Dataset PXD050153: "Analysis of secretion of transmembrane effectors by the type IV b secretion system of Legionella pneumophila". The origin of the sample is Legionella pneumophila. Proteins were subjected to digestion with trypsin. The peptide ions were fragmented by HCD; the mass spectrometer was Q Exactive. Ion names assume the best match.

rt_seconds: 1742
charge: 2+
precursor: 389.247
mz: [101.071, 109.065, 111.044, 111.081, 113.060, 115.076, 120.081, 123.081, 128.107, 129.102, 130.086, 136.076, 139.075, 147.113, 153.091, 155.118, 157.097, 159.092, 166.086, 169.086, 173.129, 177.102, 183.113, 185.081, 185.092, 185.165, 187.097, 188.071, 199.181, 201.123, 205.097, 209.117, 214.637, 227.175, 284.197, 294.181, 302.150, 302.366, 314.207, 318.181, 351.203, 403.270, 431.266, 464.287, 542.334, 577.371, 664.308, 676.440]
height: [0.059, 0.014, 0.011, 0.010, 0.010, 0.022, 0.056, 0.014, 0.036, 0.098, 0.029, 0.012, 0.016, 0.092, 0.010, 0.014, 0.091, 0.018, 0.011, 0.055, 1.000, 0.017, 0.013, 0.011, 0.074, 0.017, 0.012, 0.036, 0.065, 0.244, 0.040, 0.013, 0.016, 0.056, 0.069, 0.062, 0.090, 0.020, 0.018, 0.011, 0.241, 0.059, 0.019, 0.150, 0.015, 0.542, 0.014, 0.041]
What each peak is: y1 (147.113) | y2 (294.181) | y3 (351.203) | y4 (464.287) | y5 (577.371) | y6 (676.440) | b2 (201.123) | b3 (314.207) | y1-H2O (129.102) | y1-NH3 (130.086) | b2-H2O (183.113) | a2 (173.129) | internal GF-CO (177.102) | internal LI-CO (199.181) | internal GF (205.097) | internal LI (227.175) | internal LIG (284.197) | internal IGF (318.181) | internal LIGF (431.266) | imm F (120.081)
Likeliest peptide: TVLIGFK (0.99)
Mods: none
Formula: C38H64N8O9
Calculated mass: 776.4796 Da
Intensity explained: 79%
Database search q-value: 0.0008
Precursor neutral mass: 776.479 Da
Cleavage: one end was not made by the enzyme
Residues whose order the peaks leave open: none